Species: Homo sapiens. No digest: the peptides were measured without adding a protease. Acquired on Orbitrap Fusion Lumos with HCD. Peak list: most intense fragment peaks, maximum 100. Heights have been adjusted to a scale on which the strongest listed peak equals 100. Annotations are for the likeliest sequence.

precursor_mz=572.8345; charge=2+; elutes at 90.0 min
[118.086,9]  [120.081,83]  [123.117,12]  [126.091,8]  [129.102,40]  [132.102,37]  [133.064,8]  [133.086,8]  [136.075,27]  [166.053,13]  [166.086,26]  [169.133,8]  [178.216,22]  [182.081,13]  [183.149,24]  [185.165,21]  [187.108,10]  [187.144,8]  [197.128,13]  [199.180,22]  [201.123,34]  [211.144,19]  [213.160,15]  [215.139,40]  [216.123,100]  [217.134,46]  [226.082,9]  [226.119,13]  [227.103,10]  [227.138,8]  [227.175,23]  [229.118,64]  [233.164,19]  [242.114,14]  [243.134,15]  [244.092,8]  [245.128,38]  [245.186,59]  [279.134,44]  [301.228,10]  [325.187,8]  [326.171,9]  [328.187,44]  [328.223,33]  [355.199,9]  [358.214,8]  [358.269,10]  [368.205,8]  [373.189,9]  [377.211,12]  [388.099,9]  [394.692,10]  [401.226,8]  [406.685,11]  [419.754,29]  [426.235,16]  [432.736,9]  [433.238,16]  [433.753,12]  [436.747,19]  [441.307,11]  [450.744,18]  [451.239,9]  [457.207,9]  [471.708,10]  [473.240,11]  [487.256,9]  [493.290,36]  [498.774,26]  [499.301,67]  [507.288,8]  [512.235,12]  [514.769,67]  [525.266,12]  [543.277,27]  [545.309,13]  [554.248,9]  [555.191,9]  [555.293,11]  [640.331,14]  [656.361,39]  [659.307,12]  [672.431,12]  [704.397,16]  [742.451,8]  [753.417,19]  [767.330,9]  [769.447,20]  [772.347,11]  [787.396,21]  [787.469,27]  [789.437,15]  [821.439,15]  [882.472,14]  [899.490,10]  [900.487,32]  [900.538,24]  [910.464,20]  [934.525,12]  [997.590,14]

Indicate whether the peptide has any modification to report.
No modification to report.

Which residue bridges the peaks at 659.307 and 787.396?
The step is 128.089; lysine (K) has residue mass 128.095 and matches it.

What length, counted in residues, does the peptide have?
Length: 10 residues.

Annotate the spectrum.
120.08: Imm-F | 132.10: y1 | 217.13: a2 | 227.18: y2-H2O | 245.13: b2 | 245.19: y2 | 326.17: int(PLD) | 358.21: b3 | 358.27: y3 | 450.74: b8^2+ | 473.24: b4 | 498.77: b9-NH3^2+ | 499.30: y9^2+ | 507.29: b9^2+ | 512.24: int(PLDAD) | 640.33: int(PLDADK) | 659.31: b6 | 672.43: y6 | 769.45: y7-H2O | 787.40: b7 | 787.47: y7 | 882.47: b8-H2O | 900.49: b8 | 900.54: y8 | 997.59: y9

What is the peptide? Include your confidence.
{"FPLDADKILL": 0.99}

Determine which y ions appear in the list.
y1, y2, y3, y6, y7, y8 and y9.